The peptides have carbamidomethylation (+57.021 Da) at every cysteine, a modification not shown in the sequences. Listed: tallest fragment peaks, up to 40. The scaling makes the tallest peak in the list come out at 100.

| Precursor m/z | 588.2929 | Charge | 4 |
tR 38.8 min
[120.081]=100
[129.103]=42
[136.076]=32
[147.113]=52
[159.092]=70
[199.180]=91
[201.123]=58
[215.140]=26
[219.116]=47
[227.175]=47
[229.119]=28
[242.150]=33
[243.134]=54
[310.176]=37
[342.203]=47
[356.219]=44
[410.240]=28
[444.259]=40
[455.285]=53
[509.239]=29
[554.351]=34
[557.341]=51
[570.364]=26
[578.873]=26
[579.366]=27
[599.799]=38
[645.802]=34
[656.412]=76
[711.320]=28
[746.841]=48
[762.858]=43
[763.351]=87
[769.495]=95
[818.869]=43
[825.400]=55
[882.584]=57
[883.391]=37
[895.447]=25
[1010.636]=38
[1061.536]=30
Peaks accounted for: y1 (147.113) | y2 (310.176) | y7 (825.400) | y9 (1061.536) | y10^2 (599.799) | y13^2 (763.351) | y13^3 (509.239) | b2 (227.175) | b3 (356.219) | b4 (455.285) | y1-H2O (129.103) | y14-H2O^2 (818.869) | y15-NH3^2 (883.391) | a2 (199.180) | int(LEV) (342.203) | imm Y (136.076)
Possible identities: {"ILEVLQEPDN[Deamidated]HHVSAEDLYK": "75%"}

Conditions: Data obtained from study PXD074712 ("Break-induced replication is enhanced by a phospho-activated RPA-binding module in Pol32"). Species in the dataset: Escherichia coli and Saccharomyces cerevisiae. Proteolysis was carried out with trypsin. Spectra from Orbitrap Exploris 480, fragmentation method HCD.